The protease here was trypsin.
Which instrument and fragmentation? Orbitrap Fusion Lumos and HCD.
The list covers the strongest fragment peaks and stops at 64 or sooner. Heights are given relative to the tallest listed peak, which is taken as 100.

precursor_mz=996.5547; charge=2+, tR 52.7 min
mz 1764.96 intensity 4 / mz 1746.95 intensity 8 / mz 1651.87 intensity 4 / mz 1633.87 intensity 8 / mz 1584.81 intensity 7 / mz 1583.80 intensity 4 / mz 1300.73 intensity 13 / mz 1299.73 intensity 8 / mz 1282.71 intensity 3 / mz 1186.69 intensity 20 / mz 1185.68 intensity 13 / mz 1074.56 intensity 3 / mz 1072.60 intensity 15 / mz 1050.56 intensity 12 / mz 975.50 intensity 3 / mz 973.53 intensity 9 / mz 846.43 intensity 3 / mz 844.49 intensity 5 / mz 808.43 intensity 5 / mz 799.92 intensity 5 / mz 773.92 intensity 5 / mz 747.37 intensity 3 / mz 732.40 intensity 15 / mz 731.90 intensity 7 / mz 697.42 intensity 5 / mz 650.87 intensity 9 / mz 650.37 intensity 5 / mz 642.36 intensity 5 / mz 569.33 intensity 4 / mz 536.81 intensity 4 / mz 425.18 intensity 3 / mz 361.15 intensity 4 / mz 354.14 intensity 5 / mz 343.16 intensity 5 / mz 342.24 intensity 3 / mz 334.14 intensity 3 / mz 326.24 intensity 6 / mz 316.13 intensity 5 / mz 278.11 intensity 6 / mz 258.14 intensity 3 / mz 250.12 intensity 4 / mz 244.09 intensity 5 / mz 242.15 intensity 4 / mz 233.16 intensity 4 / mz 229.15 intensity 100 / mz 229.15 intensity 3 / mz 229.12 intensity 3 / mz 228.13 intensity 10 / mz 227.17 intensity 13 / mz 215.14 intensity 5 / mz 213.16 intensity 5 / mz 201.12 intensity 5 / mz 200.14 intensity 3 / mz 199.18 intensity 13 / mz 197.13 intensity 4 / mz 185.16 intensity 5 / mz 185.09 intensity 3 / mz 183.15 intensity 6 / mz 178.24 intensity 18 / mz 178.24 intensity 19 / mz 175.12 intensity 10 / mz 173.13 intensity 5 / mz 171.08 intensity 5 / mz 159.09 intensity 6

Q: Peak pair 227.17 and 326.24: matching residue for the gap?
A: The step is 99.07; valine (V) has residue mass 99.07 and matches it.

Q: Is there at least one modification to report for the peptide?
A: Negative.

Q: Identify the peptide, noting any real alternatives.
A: LLVQDKFEVLNYTSIPI (confidence 99%)

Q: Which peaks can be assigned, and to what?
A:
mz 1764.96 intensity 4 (?) / mz 1746.95 intensity 8 (?) / mz 1651.87 intensity 4 (?) / mz 1633.87 intensity 8 (?) / mz 1584.81 intensity 7 (?) / mz 1583.80 intensity 4 (?) / mz 1300.73 intensity 13 (b11 isotope) / mz 1299.73 intensity 8 (b11) / mz 1282.71 intensity 3 (b11-NH3) / mz 1186.69 intensity 20 (?) / mz 1185.68 intensity 13 (b10) / mz 1074.56 intensity 3 (?) / mz 1072.60 intensity 15 (b9) / mz 1050.56 intensity 12 (?) / mz 975.50 intensity 3 (?) / mz 973.53 intensity 9 (b8) / mz 846.43 intensity 3 (?) / mz 844.49 intensity 5 (b7) / mz 808.43 intensity 5 (?) / mz 799.92 intensity 5 (?) / mz 773.92 intensity 5 (?) / mz 747.37 intensity 3 (?) / mz 732.40 intensity 15 (?) / mz 731.90 intensity 7 (b12²⁺) / mz 697.42 intensity 5 (b6) / mz 650.87 intensity 9 (?) / mz 650.37 intensity 5 (b11²⁺) / mz 642.36 intensity 5 (?) / mz 569.33 intensity 4 (b5) / mz 536.81 intensity 4 (b9²⁺) / mz 425.18 intensity 3 (?) / mz 361.15 intensity 4 (?) / mz 354.14 intensity 5 (?) / mz 343.16 intensity 5 (int. VQD) / mz 342.24 intensity 3 (y3) / mz 334.14 intensity 3 (?) / mz 326.24 intensity 6 (b3) / mz 316.13 intensity 5 (?) / mz 278.11 intensity 6 (int. NY) / mz 258.14 intensity 3 (?) / mz 250.12 intensity 4 (int. NY-CO) / mz 244.09 intensity 5 (int. QD) / mz 242.15 intensity 4 (?) / mz 233.16 intensity 4 (?) / mz 229.15 intensity 100 (y2) / mz 229.15 intensity 3 (?) / mz 229.12 intensity 3 (int. EV) / mz 228.13 intensity 10 (int. VQ) / mz 227.17 intensity 13 (b2) / mz 215.14 intensity 5 (?) / mz 213.16 intensity 5 (int. LV) / mz 201.12 intensity 5 (int. SI) / mz 200.14 intensity 3 (int. VQ-CO) / mz 199.18 intensity 13 (a2) / mz 197.13 intensity 4 (?) / mz 185.16 intensity 5 (int. LV-CO) / mz 185.09 intensity 3 (?) / mz 183.15 intensity 6 (?) / mz 178.24 intensity 18 (?) / mz 178.24 intensity 19 (?) / mz 175.12 intensity 10 (?) / mz 173.13 intensity 5 (int. SI-CO) / mz 171.08 intensity 5 (?) / mz 159.09 intensity 6 (?)

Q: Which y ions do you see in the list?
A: y2 and y3.

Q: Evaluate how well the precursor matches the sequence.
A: theoretical_mz=996.5562; error=-1.5 ppm.

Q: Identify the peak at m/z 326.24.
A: The peak at m/z 326.24 belongs to b3, i.e. the first 3 residues (LLV), charge 1+.